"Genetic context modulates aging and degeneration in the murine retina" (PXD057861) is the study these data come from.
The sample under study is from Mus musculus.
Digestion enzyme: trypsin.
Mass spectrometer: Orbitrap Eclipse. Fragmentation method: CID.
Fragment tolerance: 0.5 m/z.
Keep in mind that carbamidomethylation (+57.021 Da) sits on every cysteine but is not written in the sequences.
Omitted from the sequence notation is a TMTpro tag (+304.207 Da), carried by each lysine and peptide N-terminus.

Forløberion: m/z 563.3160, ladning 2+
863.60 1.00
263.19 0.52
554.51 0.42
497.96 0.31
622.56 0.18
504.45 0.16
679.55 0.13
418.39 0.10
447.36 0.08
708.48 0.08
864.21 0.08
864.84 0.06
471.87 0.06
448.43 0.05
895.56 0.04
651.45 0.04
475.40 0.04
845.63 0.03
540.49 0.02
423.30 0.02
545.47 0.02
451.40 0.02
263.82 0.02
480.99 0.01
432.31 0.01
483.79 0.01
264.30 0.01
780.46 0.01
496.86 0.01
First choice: IGFGPSPF
Reliability: 99%
Modifications: only the fixed ones
Chemical formula: C49[13C]7H81N9[15N]2O13
Monoisotopic mass: 1124.6191 Da
Intensity explained: 78%
Bond coverage: 5 of 7
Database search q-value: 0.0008
Protein's organism: Mus musculus
Termini: one end was not made by the enzyme
Stretches of unproven order: P5-S6, P7-F8
Assigned peaks:
y2 263.19
b1 418.39
y4 447.36
b2 475.40
y5 504.45
precursor-H2O++ 554.51
b3 622.56
y6 651.45
b4 679.55
y7 708.48
b6-H2O 845.63
b6 863.60